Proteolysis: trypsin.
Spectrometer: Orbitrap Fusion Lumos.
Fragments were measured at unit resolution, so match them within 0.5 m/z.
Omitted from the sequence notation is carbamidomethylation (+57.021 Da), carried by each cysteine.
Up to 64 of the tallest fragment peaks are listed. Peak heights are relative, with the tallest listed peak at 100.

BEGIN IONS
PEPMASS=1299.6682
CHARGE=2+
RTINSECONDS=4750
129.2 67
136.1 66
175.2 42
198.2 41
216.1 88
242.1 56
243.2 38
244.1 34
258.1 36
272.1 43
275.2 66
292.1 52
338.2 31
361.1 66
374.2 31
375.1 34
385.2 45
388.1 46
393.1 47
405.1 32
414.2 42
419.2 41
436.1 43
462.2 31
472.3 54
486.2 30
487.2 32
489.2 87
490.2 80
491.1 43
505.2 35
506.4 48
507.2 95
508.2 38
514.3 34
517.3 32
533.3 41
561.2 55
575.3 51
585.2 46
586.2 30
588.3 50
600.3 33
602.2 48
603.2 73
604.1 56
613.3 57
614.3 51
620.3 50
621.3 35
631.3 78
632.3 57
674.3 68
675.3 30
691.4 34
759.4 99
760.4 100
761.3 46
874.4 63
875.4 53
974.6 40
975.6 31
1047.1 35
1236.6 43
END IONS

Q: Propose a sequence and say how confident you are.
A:
- NTYGALASMELAQQFVDKNELKK (confidence 0.99)

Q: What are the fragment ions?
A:
m/z 136.1: immonium Y
m/z 216.1: b(2)
m/z 275.2: y(2)
m/z 361.1: b(3)-H2O
m/z 388.1: y(3)
m/z 436.1: b(4)
m/z 507.2: b(5)
m/z 508.2: b(5) M+1
m/z 517.3: y(4)
m/z 620.3: b(6)
m/z 631.3: y(5)
m/z 674.3: b(7)-NH3
m/z 675.3: b(7)-NH3 M+1
m/z 691.4: b(7)
m/z 759.4: y(6)
m/z 874.4: y(7)

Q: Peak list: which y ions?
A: y2, y3, y4, y5, y6 and y7.

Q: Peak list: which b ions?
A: b2, b4, b5, b6 and b7.

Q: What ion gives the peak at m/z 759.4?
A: For m/z 759.4, the assignment is y(6): the last 6 residues (KNELKK), charge 1+.

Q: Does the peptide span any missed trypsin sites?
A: 2 missed: after K18 and K22.